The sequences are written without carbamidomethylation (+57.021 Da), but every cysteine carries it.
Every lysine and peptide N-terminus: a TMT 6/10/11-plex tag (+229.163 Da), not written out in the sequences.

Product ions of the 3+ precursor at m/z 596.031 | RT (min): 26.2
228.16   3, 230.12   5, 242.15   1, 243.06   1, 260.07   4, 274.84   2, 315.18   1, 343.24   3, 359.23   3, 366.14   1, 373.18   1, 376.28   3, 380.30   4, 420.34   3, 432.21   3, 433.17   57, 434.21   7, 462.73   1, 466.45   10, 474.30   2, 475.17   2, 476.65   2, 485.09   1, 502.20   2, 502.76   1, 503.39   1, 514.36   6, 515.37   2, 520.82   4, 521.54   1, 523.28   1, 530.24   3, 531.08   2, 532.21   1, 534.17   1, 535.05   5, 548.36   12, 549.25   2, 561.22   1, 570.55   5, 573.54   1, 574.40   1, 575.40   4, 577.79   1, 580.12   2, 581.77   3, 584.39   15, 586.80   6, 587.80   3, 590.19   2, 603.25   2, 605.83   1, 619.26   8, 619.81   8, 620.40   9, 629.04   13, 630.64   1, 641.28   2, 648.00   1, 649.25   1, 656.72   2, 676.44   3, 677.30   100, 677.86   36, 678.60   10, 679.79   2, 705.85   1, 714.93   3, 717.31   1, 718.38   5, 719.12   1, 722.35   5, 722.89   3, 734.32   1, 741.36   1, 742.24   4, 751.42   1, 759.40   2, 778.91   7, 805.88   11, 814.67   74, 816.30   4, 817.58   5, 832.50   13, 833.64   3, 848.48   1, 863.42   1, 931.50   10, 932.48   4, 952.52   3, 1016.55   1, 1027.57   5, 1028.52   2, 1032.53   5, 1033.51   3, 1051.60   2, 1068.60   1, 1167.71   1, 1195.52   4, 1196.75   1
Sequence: LMERPIVVAN[Deamidated]GK (confidence 0.99)
Mods: deamidation on N10; Chemical formula: C74[13C]8H142N18[15N]2O21S; Monoisotopic mass: 1785.0588 Da; Cleavages seen: 9 of 11; Protein match: Uncharacterized protein YfgD (yfgD, P76569); Protein positions: 93-104; Neutral mass: 1785.071 Da; Order not fixed by the main ion series: M2-E3, P5-I6
Labelled peaks:
677.30  b10^2+
433.17  y2
584.39  b8^2+
548.36  y3
619.26  y4
619.81  b9^2+
434.21  y2 isotope
514.36  y8^2+
718.38  y5
1027.57  y8
817.58  y6
722.35  y11^2+
530.24  y3-18
376.28  y1
359.23  y1-17
343.24  b1
603.25  b3
549.25  y3 isotope
1028.52  y8 isotope

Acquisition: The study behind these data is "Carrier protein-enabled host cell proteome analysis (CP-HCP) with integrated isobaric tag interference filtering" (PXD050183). Species sampled: Escherichia coli. Conditions of this sample: strain: DH5-alpha; material: cell lysate digest; medium: LB broth. The sample was digested using trypsin. The instrument in this experiment was Orbitrap Fusion; ions were fragmented by CID. Fragment masses are of low resolution, good to about 0.5 m/z.